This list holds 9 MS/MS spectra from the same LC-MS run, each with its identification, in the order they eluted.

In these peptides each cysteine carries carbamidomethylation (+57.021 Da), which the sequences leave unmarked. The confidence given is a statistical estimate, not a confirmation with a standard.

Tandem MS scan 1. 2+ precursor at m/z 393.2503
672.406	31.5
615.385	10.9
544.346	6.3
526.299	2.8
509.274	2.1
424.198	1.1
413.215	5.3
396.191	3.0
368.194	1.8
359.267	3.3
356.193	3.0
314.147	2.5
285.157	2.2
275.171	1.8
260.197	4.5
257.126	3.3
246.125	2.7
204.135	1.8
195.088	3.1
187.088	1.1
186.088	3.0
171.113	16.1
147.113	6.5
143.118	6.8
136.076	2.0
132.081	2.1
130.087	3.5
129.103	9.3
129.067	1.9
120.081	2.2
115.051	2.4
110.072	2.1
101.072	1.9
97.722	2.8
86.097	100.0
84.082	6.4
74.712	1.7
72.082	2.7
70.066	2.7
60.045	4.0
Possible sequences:
#1 LGAGQVIK | 99%
Mass error: +6.8 ppm
Measured neutral mass: 784.486 Da
Matched peaks: 147.113 (y1) | 260.197 (y2) | 359.267 (y3) | 544.346 (y5) | 615.385 (y6) | 672.406 (y7) | 171.113 (b2) | 526.299 (b6) | 129.103 (y1-H2O) | 130.087 (y1-NH3) | 509.274 (b6-NH3) | 143.118 (a2) | 129.067 (int GA) | 186.088 (int GQ) | 257.126 (int AGQ) | 285.157 (int GQV) | 314.147 (int GAGQ) | 356.193 (int AGQV) | 72.082 (imm V) | 84.082 (imm K-NH3) | 86.097 (imm L/I) | 101.072 (imm Q)

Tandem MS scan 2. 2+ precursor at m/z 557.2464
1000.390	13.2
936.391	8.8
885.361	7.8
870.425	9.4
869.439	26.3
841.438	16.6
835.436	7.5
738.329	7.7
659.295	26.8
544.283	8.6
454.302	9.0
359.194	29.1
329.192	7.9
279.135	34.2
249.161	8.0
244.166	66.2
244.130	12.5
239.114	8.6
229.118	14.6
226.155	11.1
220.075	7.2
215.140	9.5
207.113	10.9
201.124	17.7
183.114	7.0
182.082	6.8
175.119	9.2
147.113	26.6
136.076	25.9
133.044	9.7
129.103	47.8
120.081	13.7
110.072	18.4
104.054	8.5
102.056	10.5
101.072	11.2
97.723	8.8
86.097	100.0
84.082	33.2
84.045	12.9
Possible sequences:
#1 IDM(ox)DYTPDK | 95%
Mass error: +7.8 ppm
From protein: Vitellogenin (NEMVEDRAFT_v1g205229, A7S177)
Location: 995-1003
Measured neutral mass: 1112.478 Da
Matched peaks: 147.113 (y1) | 359.194 (y3) | 738.329 (y6) | 885.361 (y7) | 1000.390 (y8) | 229.118 (b2) | 129.103 (y1-H2O) | 244.130 (y2-H2O) | 936.391 (y8-CH4SO) | 201.124 (a2) | 84.082 (imm K-NH3) | 86.097 (imm L/I) | 104.054 (imm M) | 136.076 (imm Y)

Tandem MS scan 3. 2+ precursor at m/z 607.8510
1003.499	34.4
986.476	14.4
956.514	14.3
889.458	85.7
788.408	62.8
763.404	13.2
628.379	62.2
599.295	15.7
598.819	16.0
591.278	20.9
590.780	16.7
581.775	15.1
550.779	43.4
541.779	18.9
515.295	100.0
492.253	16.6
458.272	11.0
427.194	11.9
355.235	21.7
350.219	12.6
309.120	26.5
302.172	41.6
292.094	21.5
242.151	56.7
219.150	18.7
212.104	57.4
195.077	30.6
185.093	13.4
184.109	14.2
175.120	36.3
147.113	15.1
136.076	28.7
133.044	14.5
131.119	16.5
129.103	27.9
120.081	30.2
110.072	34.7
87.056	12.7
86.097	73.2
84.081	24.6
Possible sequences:
#1 IQLIEAESRR | 90%
Mass error: +7.9 ppm
From protein: Tropomyosin (NEMVEDRAFT_v1g210012, A7SC63)
Location: 56-65
Measured neutral mass: 1213.687 Da
Matched peaks: 175.120 (y1) | 242.151 (b2) | 355.235 (b3) | 956.514 (y8-NH3) | 86.097 (imm L/I)

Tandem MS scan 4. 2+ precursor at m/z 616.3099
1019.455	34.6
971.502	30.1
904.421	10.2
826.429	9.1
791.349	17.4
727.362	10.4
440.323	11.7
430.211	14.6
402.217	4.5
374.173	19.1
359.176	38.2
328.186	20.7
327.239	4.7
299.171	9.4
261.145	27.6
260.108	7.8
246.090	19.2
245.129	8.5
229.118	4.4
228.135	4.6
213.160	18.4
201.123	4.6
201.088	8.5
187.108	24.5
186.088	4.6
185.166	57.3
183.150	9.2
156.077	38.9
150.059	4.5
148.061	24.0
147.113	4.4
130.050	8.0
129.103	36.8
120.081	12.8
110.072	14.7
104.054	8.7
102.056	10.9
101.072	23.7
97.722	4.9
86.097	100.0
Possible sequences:
#1 LVDLGEEEAEK | 90%
Mass error: +5.9 ppm
From protein: Obg-like ATPase 1 (NEMVEDRAFT_v1g164749, A7S018)
Location: 263-273
Measured neutral mass: 1230.605 Da
Matched peaks: 147.113 (y1) | 791.349 (y7) | 904.421 (y8) | 1019.455 (y9) | 213.160 (b2) | 328.186 (b3) | 129.103 (y1-H2O) | 185.166 (a2) | 86.097 (imm L/I) | 102.056 (imm E)

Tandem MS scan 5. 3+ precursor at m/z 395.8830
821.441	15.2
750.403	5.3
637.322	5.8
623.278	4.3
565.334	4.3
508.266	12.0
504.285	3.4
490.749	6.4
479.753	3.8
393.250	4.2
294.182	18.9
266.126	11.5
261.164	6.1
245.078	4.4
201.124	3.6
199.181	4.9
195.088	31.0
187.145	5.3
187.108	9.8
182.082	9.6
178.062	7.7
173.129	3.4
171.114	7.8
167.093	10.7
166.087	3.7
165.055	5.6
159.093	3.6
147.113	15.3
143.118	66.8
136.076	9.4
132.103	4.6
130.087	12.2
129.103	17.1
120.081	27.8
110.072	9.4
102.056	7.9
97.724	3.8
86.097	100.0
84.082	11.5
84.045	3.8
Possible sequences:
#1 GLGHALDEVFK | 99%
Mass error: +6.9 ppm
From protein: VWFA domain-containing protein (NEMVEDRAFT_v1g226014, A8DWJ1)
Location: 133-143
Measured neutral mass: 1184.627 Da
Matched peaks: 147.113 (y1) | 294.182 (y2) | 393.250 (y3) | 637.322 (y5) | 750.403 (y6) | 821.441 (y7) | 479.753 (y8(2+)) | 508.266 (y9(2+)) | 171.114 (b2) | 129.103 (y1-H2O) | 130.087 (y1-NH3) | 504.285 (y4-H2O) | 143.118 (a2) | 167.093 (int GH-CO) | 195.088 (int GH) | 245.078 (int DE) | 266.126 (int GHA) | 84.045 (imm E-H2O) | 84.082 (imm K-NH3) | 86.097 (imm L/I) | 102.056 (imm E) | 110.072 (imm H) | 120.081 (imm F)

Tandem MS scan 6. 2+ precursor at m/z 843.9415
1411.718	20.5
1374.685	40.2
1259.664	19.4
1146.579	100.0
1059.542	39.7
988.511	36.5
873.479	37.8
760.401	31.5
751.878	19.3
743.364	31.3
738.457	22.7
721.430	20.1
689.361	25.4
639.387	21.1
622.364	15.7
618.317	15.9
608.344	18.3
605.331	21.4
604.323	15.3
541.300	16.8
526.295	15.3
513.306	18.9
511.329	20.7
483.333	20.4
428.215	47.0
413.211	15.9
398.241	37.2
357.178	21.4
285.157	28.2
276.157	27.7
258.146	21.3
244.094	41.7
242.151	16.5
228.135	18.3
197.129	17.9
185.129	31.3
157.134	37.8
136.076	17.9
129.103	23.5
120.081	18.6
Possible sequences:
#1 ALQDLSADLAAARDEK | 99%
Mass error: +5.9 ppm
From protein: FERM domain-containing protein (NEMVEDRAFT_v1g247943, A7SXF9)
Location: 525-540
Measured neutral mass: 1685.868 Da
Matched peaks: 276.157 (y2) | 618.317 (y5) | 689.361 (y6) | 760.401 (y7) | 873.479 (y8) | 988.511 (y9) | 1059.542 (y10) | 1146.579 (y11) | 1259.664 (y12) | 1374.685 (y13) | 751.878 (y14(2+)) | 185.129 (b2) | 428.215 (b4) | 541.300 (b5) | 1411.718 (b14) | 129.103 (y1-H2O) | 258.146 (y2-H2O) | 743.364 (y7-NH3) | 157.134 (a2) | 513.306 (a5) | 242.151 (int LQ) | 244.094 (int QD) | 357.178 (int LQD)

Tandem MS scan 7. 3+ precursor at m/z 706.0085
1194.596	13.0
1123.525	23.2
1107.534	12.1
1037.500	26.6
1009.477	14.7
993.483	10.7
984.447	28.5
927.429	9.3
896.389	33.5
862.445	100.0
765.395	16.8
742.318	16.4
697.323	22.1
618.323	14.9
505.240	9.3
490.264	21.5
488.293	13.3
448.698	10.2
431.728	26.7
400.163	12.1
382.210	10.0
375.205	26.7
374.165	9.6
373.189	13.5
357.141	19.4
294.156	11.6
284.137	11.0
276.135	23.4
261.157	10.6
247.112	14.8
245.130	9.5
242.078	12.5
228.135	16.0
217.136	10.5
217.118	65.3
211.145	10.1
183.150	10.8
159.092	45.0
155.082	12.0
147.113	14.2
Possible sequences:
#1 GVHFDEGPGLNMPFQTQNK | 99%
Mass error: +9.1 ppm
From protein: Cytochrome c oxidase subunit 7C, mitochondrial (NEMVEDRAFT_v1g232099, A7RPT2)
Location: 28-46
Measured neutral mass: 2115.004 Da
Matched peaks: 147.113 (y1) | 261.157 (y2) | 490.264 (y4) | 618.323 (y5) | 765.395 (y6) | 862.445 (y7) | 431.728 (y7(2+)) | 993.483 (y8) | 1107.534 (y9) | 294.156 (b3) | 742.318 (b7) | 896.389 (b9) | 448.698 (b9(2+)) | 1009.477 (b10) | 505.240 (b10(2+)) | 1123.525 (b11) | 155.082 (int GP) | 217.136 (int PF-CO) | 228.135 (int LN) | 245.130 (int PF) | 276.135 (int FQ) | 373.189 (int PFQ) | 382.210 (int PGLN) | 400.163 (int HFD)

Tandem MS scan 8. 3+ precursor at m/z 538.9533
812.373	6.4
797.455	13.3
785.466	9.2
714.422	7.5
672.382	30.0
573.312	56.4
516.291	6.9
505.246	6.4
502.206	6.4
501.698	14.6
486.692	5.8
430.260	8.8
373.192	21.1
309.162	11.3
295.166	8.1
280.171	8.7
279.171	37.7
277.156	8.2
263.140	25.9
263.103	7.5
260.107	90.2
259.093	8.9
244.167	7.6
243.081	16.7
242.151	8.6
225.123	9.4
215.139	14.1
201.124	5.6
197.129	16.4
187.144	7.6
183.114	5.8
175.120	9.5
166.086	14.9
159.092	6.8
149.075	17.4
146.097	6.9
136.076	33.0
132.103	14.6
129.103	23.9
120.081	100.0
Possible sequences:
#1 ELEEEVTLVGNNLR | 90%
Mass error: +7.4 ppm
From protein: Tropomyosin (NEMVEDRAFT_v1g237239, Q6S5G5)
Location: 150-163
Measured neutral mass: 1613.838 Da
Matched peaks: 175.120 (y1) | 516.291 (y4) | 573.312 (y5) | 672.382 (y6) | 785.466 (y7) | 225.123 (b2-H2O) | 812.373 (b7-H2O) | 215.139 (a2)

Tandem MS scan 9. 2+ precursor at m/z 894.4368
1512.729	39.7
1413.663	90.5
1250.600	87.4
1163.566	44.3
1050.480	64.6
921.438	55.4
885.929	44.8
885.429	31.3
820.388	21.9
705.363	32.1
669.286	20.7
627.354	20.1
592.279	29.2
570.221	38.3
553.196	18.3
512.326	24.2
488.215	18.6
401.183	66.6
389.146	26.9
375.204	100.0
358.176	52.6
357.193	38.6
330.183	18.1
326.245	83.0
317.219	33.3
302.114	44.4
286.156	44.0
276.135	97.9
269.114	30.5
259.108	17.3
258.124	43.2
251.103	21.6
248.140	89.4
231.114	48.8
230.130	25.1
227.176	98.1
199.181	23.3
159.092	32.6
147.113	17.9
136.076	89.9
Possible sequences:
#1 QFVYSLETDLCDGLK | 99%
Mass error: +8.0 ppm
From protein: Calponin-homology (CH) domain-containing protein (NEMVEDRAFT_v1g239614, A7RNL3)
Location: 384-398
Measured neutral mass: 1786.859 Da
Matched peaks: 147.113 (y1) | 317.219 (y3) | 592.279 (y5) | 705.363 (y6) | 820.388 (y7) | 921.438 (y8) | 1050.480 (y9) | 1163.566 (y10) | 1250.600 (y11) | 1413.663 (y12) | 1512.729 (y13) | 276.135 (b2) | 375.204 (b3) | 258.124 (b2-H2O) | 259.108 (b2-NH3) | 357.193 (b3-H2O) | 358.176 (b3-NH3) | 248.140 (a2) | 885.429 (parent-H2O(2+)) | 251.103 (int YS) | 136.076 (imm Y) | 885.929 (parent-H2O(2+)+i)

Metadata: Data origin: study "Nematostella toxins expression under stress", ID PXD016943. Species sampled: Nematostella vectensis. Sample conditions: material: whole polyps (3 females pooled); strain: North Carolina population; treatment: control (20 °C, normal conditions). Peptides were produced with trypsin as the protease. How were the spectra acquired? On Q Exactive, using HCD.